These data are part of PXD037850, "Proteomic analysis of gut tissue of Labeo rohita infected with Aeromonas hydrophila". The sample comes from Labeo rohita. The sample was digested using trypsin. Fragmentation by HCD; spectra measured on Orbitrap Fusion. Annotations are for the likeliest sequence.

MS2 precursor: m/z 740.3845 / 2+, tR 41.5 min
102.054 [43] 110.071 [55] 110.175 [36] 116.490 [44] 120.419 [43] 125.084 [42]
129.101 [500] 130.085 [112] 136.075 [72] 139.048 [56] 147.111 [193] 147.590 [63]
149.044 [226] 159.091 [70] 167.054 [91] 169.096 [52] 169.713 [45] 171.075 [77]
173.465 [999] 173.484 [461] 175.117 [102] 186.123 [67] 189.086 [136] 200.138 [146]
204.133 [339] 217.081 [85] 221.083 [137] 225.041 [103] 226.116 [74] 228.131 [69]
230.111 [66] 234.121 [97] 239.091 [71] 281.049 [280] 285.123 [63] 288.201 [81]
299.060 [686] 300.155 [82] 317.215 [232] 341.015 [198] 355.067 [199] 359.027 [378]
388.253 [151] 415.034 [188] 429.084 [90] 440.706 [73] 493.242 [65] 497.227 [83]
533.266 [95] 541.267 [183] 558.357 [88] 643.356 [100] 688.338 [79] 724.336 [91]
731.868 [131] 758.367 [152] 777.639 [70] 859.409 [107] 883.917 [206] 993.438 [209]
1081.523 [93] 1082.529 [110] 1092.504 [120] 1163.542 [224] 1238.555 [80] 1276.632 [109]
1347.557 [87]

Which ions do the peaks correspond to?
147.111 y1; 204.133 y2; 317.215 y3; 388.253 y4; 558.357 y6; 993.438 b8; 497.227 b8++; 1092.504 b9; 1163.542 b10; 1276.632 b11; 129.101 y1-H2O; 130.085 y1-NH3; 186.123 y2-H2O; 731.868 parent-NH3++; 102.054 Imm-E; 136.075 Imm-Y

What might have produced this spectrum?
KLENC(+57.02)NYAVALGK
Probability: 0.99

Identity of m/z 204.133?
m/z 204.133: y2, the last 2 residues (GK), charge 1+.

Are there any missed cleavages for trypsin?
Yes; the enzyme missed 1, after K1.

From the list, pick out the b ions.
b8, b9, b10 and b11.